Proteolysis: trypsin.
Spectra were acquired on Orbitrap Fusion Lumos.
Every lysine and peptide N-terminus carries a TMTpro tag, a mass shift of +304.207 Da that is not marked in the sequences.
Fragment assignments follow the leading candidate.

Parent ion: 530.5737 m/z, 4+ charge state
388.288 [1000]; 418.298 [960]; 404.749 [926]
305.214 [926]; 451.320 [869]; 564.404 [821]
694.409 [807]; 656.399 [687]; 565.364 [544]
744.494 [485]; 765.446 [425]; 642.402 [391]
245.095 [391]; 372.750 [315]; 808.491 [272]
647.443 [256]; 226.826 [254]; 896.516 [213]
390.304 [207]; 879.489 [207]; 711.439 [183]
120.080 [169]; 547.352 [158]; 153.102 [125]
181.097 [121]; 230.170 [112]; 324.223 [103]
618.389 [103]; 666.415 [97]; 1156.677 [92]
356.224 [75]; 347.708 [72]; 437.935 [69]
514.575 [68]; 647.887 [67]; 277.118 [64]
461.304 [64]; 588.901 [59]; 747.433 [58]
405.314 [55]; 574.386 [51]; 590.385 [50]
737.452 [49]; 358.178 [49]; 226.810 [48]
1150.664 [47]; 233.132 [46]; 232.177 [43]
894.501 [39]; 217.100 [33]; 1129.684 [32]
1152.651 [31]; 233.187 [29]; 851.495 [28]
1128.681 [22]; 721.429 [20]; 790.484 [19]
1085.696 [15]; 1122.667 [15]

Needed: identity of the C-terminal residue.
Lysine, symbol K.

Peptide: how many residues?
Residue count: 10.

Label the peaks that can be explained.
451.320 is y1; 564.404 is y2; 711.439 is y3; 356.224 is y3^2+; 808.491 is y4; 404.749 is y4^2+; 851.495 is y9^2+; 418.298 is b1; 565.364 is b2; 694.409 is b3; 765.446 is b4; 879.489 is b5; 656.399 is b6^2+; 647.443 is y3-CH4SO; 324.223 is y3-CH4SO^2+; 347.708 is y3-NH3^2+; 744.494 is y4-CH4SO; 790.484 is y4-H2O; 372.750 is y4-CH4SO^2+; 547.352 is b2-H2O; 747.433 is b4-H2O; 647.887 is b6-NH3^2+; 390.304 is a1; 666.415 is a3; 737.452 is a4; 514.575 is p-CH4SO^4+; 217.100 is int. PM[Oxidation]-CO; 245.095 is int. PM[Oxidation]; 277.118 is int. FE; 358.178 is int. PM[Oxidation]L; 618.389 is int. ANK; 120.080 is imm. F; 305.214 is intact tag

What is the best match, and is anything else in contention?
{"IFEANKPM[Oxidation]LK": "99%"}

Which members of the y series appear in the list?
y1, y2, y3, y4 and y9.

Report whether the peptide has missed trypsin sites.
Missed cleavages: none.